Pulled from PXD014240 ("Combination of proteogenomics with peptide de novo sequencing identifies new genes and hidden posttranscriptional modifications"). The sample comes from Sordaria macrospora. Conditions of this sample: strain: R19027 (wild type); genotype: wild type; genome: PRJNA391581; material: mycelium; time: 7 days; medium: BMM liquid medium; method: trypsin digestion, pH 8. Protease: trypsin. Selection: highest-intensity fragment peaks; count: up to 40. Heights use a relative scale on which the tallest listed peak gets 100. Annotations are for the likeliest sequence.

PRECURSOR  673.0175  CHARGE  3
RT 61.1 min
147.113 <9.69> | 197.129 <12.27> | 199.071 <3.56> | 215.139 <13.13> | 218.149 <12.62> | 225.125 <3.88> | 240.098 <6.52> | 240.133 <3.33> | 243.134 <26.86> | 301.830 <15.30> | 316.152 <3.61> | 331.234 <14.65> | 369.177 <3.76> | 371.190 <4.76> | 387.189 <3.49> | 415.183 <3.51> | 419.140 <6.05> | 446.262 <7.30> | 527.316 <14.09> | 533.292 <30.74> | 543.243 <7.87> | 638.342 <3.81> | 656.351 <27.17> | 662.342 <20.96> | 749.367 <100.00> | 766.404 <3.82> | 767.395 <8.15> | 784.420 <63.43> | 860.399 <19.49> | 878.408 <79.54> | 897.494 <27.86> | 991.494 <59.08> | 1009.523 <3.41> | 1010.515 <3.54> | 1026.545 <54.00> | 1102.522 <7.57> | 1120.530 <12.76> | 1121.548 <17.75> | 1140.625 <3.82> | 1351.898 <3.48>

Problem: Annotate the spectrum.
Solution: y1 147.113, y2 218.149, y3 331.234, y4 446.262, y5 533.292, y6 662.342, y7 749.367, y8 878.408, y9 991.494, y10 1120.530, b5 527.316, b6 656.351, b7 784.420, b8 897.494, b9 1026.545, y8-H2O 860.399, y10-H2O 1102.522, b6-H2O 638.342, b7-H2O 766.404, b7-NH3 767.395, b9-NH3 1009.523, internal LE-CO 215.139, internal LE-H2O 225.125, internal LE 243.134, internal SDL 316.152, internal LEQ 371.190, internal SDLA 387.189, internal N[Deamidated]GLE 415.183, internal SESD 419.140

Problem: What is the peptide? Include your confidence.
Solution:
1) KLN[Deamidated]GLEQLELESESDLAK, 0.95

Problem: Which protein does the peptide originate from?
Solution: Uncharacterized protein (SMACR_00458, A0A8S8ZR84), residues 144 to 161.

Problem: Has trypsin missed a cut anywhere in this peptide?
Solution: Missed cleavages: 1; C-terminal to K1.